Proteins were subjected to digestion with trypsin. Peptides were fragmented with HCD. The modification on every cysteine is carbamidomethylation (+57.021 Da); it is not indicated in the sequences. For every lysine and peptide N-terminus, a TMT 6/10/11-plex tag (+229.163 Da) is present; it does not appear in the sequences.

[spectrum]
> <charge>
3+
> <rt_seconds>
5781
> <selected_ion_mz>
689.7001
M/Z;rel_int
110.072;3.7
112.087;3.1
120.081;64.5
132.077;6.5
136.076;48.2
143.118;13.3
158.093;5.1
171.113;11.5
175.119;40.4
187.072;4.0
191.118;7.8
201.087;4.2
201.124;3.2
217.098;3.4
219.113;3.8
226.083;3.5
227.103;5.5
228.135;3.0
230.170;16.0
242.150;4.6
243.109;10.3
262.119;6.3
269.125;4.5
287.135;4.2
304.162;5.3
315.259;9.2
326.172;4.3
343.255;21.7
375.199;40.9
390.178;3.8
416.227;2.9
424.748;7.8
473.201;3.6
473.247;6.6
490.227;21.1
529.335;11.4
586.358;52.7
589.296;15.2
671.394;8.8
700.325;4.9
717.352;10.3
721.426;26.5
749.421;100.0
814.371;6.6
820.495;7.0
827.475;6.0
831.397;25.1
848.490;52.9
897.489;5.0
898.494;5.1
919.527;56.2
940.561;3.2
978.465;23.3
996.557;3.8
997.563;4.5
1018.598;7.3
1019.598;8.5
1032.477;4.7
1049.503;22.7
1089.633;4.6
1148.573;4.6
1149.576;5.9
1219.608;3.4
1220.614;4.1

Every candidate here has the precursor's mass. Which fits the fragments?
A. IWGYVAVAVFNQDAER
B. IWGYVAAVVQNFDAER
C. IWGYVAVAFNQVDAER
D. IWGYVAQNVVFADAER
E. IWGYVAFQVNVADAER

Best fit: C

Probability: 99%
Peak labels: {"b4": 749.421, "imm F": 120.081, "b6": 919.527, "b5": 848.490, "b3": 586.358, "imm Y": 136.076, "y3": 375.199, "y1": 175.119, "a4": 721.426, "y7": 831.397, "y8": 978.465, "y9": 1049.503, "b1": 343.255, "y4": 490.227, "whole tag": 230.170, "y5": 589.296, "internal VA-CO": 143.118, "internal VA": 171.113, "b2": 529.335, "internal NQ": 243.109, "y6": 717.352, "a1": 315.259, "b7 isotope": 1019.598, "internal AF-CO": 191.118, "b7": 1018.598, "a5": 820.495, "y7-NH3": 814.371, "internal FN": 262.119, "y10 isotope": 1149.576, "y2": 304.162, "y1-NH3": 158.093, "y6-NH3": 700.325, "y9-NH3": 1032.477, "internal AVA": 242.150, "b8": 1089.633, "y10": 1148.573, "y2-NH3": 287.135, "internal AE": 201.087, "y11 isotope": 1220.614, "internal DA": 187.072, "internal FNQ": 390.178, "internal AF": 219.113, "y4-NH3": 473.201, "y11": 1219.608, "imm R-NH3": 112.087, "internal QV": 228.135}